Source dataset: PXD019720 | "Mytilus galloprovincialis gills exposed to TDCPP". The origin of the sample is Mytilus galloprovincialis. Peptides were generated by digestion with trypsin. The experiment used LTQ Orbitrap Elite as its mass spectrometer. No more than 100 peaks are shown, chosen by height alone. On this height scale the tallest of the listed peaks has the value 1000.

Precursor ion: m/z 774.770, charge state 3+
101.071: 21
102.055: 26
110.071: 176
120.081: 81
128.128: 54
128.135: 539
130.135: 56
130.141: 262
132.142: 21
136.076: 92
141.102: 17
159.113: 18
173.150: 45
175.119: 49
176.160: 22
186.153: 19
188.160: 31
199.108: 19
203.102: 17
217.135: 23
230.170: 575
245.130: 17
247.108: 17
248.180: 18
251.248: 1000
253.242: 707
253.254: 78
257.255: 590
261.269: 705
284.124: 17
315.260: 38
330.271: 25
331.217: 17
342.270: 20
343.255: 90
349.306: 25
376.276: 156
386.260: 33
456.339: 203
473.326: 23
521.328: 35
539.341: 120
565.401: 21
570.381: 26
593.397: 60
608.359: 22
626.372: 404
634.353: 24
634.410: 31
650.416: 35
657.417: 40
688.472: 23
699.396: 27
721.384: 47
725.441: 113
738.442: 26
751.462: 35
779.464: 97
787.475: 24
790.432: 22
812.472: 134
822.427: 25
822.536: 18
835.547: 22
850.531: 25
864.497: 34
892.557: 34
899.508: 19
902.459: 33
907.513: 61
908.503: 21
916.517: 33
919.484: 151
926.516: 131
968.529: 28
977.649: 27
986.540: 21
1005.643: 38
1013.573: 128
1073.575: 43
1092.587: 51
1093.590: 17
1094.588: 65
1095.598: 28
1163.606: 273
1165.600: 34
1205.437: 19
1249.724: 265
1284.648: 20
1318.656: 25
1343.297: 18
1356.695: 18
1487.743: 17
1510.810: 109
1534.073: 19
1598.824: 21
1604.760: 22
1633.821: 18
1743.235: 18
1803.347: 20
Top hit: [TMT6plex]-TK[TMT6plex]FGIEDFNSVSYK[TMT6plex]
Probability correct: 99%
Mods: a TMT 6/10/11-plex tag on the N-terminus, a TMT 6/10/11-plex tag on K2 and a TMT 6/10/11-plex tag on K14 | Theoretical neutral mass: 2321.2876 Da | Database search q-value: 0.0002 | Protein match: EF-hand domain-containing family member C2 (MGAL_10B036498, A0A8B6EYR0) | Taxon: Mytilus galloprovincialis
Marked peaks:
102.055  E immonium
120.081  F immonium
128.128  reporter
128.135  reporter
130.135  reporter
130.141  reporter
136.076  Y immonium
230.170  intact tag
331.217  b1
376.276  y1
521.328  y2-H2O
539.341  y2
608.359  y3-H2O
626.372  y3
688.472  b2
725.441  y4
790.432  b10-H2O^2
812.472  y5
835.547  b3
892.557  b4
908.503  y6-H2O
926.516  y6
977.649  a5
1005.643  b5
1073.575  y7
1249.724  b7
1487.743  y11
1510.810  b9